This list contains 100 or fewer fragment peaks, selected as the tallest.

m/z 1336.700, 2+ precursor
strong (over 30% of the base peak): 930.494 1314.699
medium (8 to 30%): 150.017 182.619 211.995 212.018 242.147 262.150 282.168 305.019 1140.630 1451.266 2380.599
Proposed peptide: QISINPGDTVVFSSSPIPGNTISVSR 0.60
Precursor neutral mass: 2671.385 Da
What each peak is: 242.147: b2+, 262.150: y2+, 930.494: y9+, 1140.630: y11+, 1314.699: y13+

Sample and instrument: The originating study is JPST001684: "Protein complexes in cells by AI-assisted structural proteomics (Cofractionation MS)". The sample was obtained from Bacillus subtilis subsp. subtilis str. 168. Conditions of this sample: strain: 168. Digested with trypsin. The instrument used was Q Exactive.